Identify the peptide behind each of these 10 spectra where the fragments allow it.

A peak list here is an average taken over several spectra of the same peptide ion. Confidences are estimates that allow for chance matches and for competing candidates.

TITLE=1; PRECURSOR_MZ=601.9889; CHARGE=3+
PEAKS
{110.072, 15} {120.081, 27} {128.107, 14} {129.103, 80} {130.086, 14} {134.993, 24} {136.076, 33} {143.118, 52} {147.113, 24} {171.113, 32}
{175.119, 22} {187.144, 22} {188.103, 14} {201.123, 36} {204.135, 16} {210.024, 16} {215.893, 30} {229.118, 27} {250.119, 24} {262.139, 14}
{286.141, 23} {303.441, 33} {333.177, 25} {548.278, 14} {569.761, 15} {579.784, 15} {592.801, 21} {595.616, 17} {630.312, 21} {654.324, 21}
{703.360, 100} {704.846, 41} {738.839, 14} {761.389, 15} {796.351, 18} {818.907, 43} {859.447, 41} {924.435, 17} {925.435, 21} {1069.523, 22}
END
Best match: VEKITLNM(+15.99)GVGEAIADK
Estimated probability: 90%
Runners-up: none in contention
Explained intensity: 36%; Backbone bonds with an ion: 6 of 16; Order taken from the database: V1-E2, K3-M8, G9-V10, G11-I14
Labelled peaks: y1 147.113, y2 262.139, y3 333.177, y7 703.360, y9 859.447, b2 229.118, y1-H2O 129.103, y1-NH3 130.086, a2 201.123, int VGE 286.141

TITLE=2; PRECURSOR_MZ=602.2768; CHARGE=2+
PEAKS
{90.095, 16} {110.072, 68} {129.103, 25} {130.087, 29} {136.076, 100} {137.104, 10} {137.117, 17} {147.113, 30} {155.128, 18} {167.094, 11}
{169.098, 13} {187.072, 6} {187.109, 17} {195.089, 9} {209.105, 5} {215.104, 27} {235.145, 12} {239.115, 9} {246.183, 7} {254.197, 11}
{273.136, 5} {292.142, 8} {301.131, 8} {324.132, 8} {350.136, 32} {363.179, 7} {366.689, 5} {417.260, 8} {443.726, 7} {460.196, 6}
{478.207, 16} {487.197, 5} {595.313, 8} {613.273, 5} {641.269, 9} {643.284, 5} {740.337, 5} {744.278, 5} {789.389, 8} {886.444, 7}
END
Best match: VDCPGHADYVK
Estimated probability: 99%
Runners-up: none in contention
Explained intensity: 75%; Backbone bonds with an ion: 7 of 10; Order taken from the database: V1-D2, A7-Y9
Labelled peaks: y1 147.113, y2 246.183, y5 595.313, y6 2+ 366.689, y7 789.389, y8 886.444, y8 2+ 443.726, b2 215.104, y1-H2O 129.103, y1-NH3 130.087, a2 187.109, int GH-CO 167.094, int AD 187.072, int GH 195.089, int HA 209.105, int PGH 292.142, int HAD 324.132, int ADY 350.136, int PGHA 363.179, int PGHAD 478.207, int HADY 487.197, int PGHADY 641.269, imm. H 110.072, imm. Y 136.076

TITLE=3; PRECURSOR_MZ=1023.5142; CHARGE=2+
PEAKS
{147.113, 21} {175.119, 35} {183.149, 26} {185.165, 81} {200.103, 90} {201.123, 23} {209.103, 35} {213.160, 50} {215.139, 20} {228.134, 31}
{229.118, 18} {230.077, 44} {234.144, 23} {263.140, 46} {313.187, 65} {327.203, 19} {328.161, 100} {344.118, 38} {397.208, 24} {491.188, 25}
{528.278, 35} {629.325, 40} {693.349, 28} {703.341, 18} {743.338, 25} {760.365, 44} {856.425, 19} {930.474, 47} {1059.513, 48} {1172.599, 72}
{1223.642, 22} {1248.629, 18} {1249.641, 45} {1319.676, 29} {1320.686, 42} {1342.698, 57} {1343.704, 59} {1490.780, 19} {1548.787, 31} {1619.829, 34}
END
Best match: VINDN(+0.98)FGIIEGLMTTVHAT
Estimated probability: 90%
Runners-up: VIN(+0.98)DNFGIIEGLMTTVHAT (10%)
Explained intensity: 54%; Backbone bonds with an ion: 10 of 18; Order taken from the database: V1-I2, D4-F6, G7-I8, G11-L12, T15-V16, H17-T19
Labelled peaks (top candidate): y3 328.161, y5 528.278, y6 629.325, y7 760.365, y9 930.474, y10 1059.513, y11 1172.599, y13 1342.698, b2 213.160, b3 327.203, b7-H2O 743.338, b8-H2O 856.425, a2 185.165, int TV 201.123, int HA 209.103, int IN 228.134, int ND 230.077, y13 iso1 1343.704

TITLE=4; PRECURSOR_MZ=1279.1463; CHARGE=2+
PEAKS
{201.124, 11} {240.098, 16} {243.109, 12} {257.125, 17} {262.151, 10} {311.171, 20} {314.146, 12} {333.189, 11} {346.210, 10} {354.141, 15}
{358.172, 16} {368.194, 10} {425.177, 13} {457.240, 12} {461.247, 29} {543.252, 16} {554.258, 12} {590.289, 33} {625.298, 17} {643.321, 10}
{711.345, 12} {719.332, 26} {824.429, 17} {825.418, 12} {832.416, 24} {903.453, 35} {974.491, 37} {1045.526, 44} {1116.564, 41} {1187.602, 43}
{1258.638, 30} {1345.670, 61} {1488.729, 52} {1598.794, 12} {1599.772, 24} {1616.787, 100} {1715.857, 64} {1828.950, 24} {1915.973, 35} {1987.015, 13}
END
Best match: VTQQNASLVQE(+14.02)SAAAAAALEEQASR
Estimated probability: 99%
Runners-up: none in contention
Explained intensity: 90%; Backbone bonds with an ion: 21 of 24; Order taken from the database: V1-T2, S24-R25
Labelled peaks: y2 262.151, y3 333.189, y4 461.247, y5 590.289, y6 719.332, y7 832.416, y8 903.453, y9 974.491, y10 1045.526, y11 1116.564, y12 1187.602, y13 1258.638, y14 1345.670, y15 1488.729, y16 1616.787, y17 1715.857, y18 1828.950, y19 1915.973, y20 1987.015, b2 201.124, b4 457.240, y16-NH3 1599.772, b3-H2O 311.171, b5-NH3 554.258, b6-NH3 625.298, b7-H2O 711.345, b8-H2O 824.429, b8-NH3 825.418, int QN 243.109, int QQ 257.125, int QNA 314.146, int TQQ 358.172

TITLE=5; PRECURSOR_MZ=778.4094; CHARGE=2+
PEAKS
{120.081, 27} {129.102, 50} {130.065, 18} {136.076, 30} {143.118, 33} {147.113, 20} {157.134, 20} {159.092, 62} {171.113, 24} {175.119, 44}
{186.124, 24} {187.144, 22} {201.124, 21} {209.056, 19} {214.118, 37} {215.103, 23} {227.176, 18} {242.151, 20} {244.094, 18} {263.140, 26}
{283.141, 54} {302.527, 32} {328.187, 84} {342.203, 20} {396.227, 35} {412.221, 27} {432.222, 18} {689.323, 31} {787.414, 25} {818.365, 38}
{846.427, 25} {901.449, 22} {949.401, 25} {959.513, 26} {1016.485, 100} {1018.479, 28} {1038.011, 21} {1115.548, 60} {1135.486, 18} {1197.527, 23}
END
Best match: VDILVN(+0.98)NAGGGGPKPF
Estimated probability: 80%
Runners-up: VDILVNN(+0.98)AGGGGPKPF (10%)
Labelled peaks (top candidate): y2 263.140, y9 787.414, y10 901.449, y11 1016.485, y12 1115.548, b2 215.103, b3 328.187, int DIL 342.203, imm. F 120.081

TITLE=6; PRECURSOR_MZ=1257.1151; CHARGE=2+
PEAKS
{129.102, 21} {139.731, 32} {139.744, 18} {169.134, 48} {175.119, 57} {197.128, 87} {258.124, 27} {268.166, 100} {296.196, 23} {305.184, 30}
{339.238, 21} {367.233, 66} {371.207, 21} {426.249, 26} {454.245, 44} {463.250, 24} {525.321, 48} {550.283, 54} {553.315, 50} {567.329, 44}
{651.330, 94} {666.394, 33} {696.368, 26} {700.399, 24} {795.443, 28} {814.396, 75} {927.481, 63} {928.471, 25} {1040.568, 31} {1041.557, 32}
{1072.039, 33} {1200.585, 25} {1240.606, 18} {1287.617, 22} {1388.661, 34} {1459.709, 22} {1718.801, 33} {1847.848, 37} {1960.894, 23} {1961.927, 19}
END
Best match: VPVAWLESNETSC(+57.02)ILYTSGTTGK
Estimated probability: 99%
Runners-up: none in contention
Explained intensity: 85%; Backbone bonds with an ion: 16 of 22; Order taken from the database: V1-P2, S8-E10, G19-T20, T21-K23
Labelled peaks: y3 305.184, y5 463.250, y6 550.283, y7 651.330, y8 814.396, y9 927.481, y10 1040.568, y11 1200.585, y12 1287.617, y13 1388.661, y16 1718.801, y17 1847.848, y18 1960.894, b2 197.128, b3 296.196, b4 367.233, b5 553.315, b6 666.394, b7 795.443, y1-H2O 129.102, a2 169.134, a4 339.238, a5 525.321, int AW 258.124, int PVA 268.166, int AWL 371.207, int PVAW 454.245, int PVAWL 567.329, int PVAWLE 696.368, y9 iso1 928.471, y10 iso1 1041.557, y18 iso1 1961.927

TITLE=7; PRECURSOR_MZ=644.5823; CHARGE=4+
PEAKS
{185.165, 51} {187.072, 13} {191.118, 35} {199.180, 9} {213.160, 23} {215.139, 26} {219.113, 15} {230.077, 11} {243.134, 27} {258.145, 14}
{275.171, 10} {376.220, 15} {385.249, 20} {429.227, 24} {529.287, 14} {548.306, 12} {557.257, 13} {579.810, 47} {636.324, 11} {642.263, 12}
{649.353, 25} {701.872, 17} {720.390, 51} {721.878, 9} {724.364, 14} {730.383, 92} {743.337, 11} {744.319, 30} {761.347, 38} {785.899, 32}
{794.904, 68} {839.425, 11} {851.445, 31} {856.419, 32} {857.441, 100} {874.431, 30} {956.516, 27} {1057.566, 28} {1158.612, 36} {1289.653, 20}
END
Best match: VINDN(+0.98)FGIIEGLMTTVHATTATQK
Estimated probability: 55%
Runners-up: VIN(+0.98)DNFGIIEGLMTTVHATTATQK (45%)
Labelled peaks (top candidate): y2 275.171, y3 376.220, y5 548.306, y6 649.353, y7 720.390, y8 857.441, y8 2+ 429.227, y9 956.516, y10 1057.566, y10 2+ 529.287, y11 1158.612, y11 2+ 579.810, y12 1289.653, y13 2+ 701.872, y14 2+ 730.383, y15 2+ 794.904, y16 2+ 851.445, b2 213.160, b5 557.257, b7 761.347, b8 874.431, y2-NH3 258.145, y12-H2O 2+ 636.324, y15-H2O 2+ 785.899, b7-H2O 743.337, b7-NH3 744.319, b8-H2O 856.419, a2 185.165, int EG 187.072, int IE-CO 215.139, int ND 230.077, int IE 243.134

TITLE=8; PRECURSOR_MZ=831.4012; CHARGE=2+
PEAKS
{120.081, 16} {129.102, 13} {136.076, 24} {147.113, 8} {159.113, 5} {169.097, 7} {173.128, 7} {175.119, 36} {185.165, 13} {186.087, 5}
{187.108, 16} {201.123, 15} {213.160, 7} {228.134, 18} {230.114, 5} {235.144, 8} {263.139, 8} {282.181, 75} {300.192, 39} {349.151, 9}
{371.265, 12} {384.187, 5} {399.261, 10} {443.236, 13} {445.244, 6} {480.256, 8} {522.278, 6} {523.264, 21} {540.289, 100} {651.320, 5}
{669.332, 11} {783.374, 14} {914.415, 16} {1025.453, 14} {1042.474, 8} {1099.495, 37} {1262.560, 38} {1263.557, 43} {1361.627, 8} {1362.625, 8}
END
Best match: VSLVYGQ(+0.98)MNEPPGNR
Estimated probability: 90%
Runners-up: VSLVYGQMN(+0.98)EPPGNR (10%)
Explained intensity: 66%; Backbone bonds with an ion: 9 of 14; Order taken from the database: V1-S2, Y5-Q7, P12-N14
Labelled peaks (top candidate): y1 175.119, y4 443.236, y5 540.289, y6 669.332, y7 783.374, y8 914.415, b2 187.108, b3 300.192, b4 399.261, y5-NH3 523.264, y6-H2O 651.320, y9-H2O 1025.453, b2-H2O 169.097, b3-H2O 282.181, a2 159.113, a4 371.265, int SL-CO 173.128, int LV-CO 185.165, int SL 201.123, int LV 213.160, int VY-CO 235.144, int VY 263.139, imm. Y 136.076

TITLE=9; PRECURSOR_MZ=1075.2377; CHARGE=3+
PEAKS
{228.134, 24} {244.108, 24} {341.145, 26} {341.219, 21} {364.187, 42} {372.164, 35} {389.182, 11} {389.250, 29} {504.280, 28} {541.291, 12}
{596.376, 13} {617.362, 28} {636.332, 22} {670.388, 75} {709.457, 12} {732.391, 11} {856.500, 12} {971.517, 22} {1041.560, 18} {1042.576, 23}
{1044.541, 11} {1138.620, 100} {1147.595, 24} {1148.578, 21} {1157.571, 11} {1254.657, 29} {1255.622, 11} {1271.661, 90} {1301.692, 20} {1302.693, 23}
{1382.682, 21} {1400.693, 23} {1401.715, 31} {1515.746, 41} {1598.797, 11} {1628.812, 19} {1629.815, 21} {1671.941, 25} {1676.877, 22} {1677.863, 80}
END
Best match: VLLAQALFADPDILLLDEPTN(+0.98)N(+0.98)LDIDTIR
Estimated probability: 90%
Runners-up: none in contention
Explained intensity: 16%; Backbone bonds with an ion: 8 of 28; Order taken from the database: V1-A6, F8-D10, P11-D12, I13-L23, T27-R29
Labelled peaks: y3 389.250, y4 504.280, y5 617.362, y6 732.391, b6 596.376, b7 709.457, b10 1042.576, b12 1254.657, y11-H2O 1255.622

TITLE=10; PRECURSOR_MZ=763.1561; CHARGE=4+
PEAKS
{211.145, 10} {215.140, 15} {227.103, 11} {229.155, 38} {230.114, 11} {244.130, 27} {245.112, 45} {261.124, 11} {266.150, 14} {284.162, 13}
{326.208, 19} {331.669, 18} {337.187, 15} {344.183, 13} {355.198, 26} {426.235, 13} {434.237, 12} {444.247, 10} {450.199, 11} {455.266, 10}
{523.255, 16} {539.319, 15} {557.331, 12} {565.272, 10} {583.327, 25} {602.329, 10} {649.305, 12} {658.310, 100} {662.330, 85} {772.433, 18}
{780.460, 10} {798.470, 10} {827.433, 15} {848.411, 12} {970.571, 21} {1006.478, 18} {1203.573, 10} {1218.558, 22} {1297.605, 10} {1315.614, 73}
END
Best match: TVTAAILAGLGDALPVSALPPDGTWPMGTTR
Estimated probability: 90%
Runners-up: none in contention
Explained intensity: 61%; Backbone bonds with an ion: 10 of 30; Order taken from the database: T1-A5, L7-G9, L10-L19, P21-D22, G23-T24, G28-R31
Labelled peaks: y4 434.237, y5 565.272, y6 662.330, y6 2+ 331.669, y7 848.411, y9 1006.478, y11 1218.558, y12 1315.614, y12 2+ 658.310, b5 444.247, b6 557.331, b9 798.470, y12-H2O 1297.605, y12-H2O 2+ 649.305, b3-H2O 284.162, b4-H2O 355.198, b5-H2O 426.235, b6-H2O 539.319, b9-H2O 780.460, int LP 211.145, int TAA 244.130

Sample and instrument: The sample comes from Escherichia coli. The spectra were recorded with HCD fragmentation.